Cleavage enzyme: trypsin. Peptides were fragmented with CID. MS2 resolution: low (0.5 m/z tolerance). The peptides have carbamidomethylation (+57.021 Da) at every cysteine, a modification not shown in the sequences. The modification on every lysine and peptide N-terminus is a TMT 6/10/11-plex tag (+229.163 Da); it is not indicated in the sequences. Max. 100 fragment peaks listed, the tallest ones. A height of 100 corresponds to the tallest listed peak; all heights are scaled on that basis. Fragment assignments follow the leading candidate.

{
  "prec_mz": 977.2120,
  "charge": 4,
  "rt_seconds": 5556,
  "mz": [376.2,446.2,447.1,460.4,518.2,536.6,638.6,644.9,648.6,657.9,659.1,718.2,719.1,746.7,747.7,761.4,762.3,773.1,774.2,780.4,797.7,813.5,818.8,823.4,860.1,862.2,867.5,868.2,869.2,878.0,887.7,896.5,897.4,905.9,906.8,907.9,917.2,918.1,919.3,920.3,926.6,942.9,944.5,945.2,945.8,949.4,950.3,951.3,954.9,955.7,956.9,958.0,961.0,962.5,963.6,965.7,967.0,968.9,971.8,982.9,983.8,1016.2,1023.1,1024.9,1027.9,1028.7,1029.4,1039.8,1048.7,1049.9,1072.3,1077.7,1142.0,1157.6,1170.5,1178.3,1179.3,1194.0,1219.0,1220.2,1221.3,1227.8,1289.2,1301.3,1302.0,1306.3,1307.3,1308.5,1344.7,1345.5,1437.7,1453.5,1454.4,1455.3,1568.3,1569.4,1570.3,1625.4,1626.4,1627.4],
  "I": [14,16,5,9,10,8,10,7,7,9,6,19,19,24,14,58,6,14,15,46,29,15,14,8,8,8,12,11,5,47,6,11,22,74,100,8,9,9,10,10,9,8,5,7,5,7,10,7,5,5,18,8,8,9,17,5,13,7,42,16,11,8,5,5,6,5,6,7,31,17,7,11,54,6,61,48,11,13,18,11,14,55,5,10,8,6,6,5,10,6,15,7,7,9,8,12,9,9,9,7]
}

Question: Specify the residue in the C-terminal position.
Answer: That is lysine (K).

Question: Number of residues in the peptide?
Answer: Length: 28 residues.

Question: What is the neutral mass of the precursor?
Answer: M = (m/z − 1.00728) × 4 = 3904.819 Da.

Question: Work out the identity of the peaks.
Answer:
376.2  y1
460.4  y3(2+)
638.6  y6(2+)
797.7  y9(2+)
905.9  y11(2+)
971.8  y12(2+)
761.4  y15(3+)
780.4  y16(3+)
446.2  b2
1072.3  b8
1453.5  b11
926.6  b15(2+)
982.9  b16(2+)
1048.7  b17(2+)
447.1  b2 13C
1454.4  b11 13C

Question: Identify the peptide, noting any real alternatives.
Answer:
- SEPDDSDPFSFDGPEIMGCTGCQIDWKK	99%